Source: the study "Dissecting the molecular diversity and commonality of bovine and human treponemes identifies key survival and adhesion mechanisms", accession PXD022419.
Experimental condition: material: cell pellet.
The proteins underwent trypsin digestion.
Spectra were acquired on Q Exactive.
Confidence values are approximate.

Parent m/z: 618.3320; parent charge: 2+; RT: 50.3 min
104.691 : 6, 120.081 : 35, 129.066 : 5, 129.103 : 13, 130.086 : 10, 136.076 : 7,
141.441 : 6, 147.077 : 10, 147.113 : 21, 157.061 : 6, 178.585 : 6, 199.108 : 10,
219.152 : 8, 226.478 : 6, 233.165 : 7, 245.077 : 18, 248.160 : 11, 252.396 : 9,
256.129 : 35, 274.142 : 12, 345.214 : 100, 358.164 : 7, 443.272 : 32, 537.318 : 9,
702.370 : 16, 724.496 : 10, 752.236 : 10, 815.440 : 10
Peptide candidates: {"SSVFIDEIPTK": "99%"}
Modified residues: none
Theoretical neutral mass: 1234.6445 Da
Mass error: +4.0 ppm
Share of listed intensity explained: 72%
Backbone bonds with an ion: 6 of 10
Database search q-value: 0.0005
From protein: Uncharacterized protein (HMPREF9195_01399, A0AA87NSL4)
Measured neutral mass: 1234.649 Da
Order taken from the database: S1-V3, D6-I8
Fragment assignments:
  120.081 immonium F
  129.103 y1-H2O
  130.086 y1-NH3
  147.077 a2
  147.113 y1
  157.061 b2-H2O
  199.108 int. PT
  245.077 int. DE
  248.160 y2
  256.129 b3-H2O
  274.142 b3
  345.214 y3
  358.164 int. IDE
  702.370 y6
  815.440 y7